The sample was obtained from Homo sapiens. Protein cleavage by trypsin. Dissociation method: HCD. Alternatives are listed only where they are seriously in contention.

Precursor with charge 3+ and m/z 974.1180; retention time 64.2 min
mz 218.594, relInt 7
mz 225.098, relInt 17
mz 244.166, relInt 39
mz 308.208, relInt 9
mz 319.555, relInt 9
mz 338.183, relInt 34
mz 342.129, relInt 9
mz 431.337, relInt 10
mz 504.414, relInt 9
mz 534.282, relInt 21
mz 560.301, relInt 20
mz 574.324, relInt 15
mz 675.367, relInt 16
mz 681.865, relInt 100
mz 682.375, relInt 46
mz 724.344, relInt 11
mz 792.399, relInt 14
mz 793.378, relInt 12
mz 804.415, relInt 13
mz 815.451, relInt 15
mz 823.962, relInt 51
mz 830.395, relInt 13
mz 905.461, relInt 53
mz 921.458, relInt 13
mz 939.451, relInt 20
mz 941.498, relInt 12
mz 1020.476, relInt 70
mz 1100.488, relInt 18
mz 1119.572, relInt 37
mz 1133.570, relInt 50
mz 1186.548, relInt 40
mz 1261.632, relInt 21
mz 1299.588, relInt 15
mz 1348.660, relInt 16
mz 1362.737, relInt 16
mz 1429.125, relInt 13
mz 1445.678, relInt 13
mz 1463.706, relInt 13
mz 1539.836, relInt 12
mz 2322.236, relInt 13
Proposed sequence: SHLPEDLFC(cam)AESANSQIDTETAENLK selected as M+1
Chance of being right: 90%
Mods: carbamidomethylation on C9
Formula: C122H191N33O48S
Theoretical neutral mass: 2918.3240 Da
Peaks accounted for:
225.098: b2
338.183: b3
342.129: internal-PED
574.324: y5
675.367: y6
792.399: b7
804.415: y7
905.461: y8
921.458: b8-18
939.451: b8
1020.476: y9
1133.570: y10
1261.632: y11
1299.588: b11
1348.660: y12
1445.678: y13-17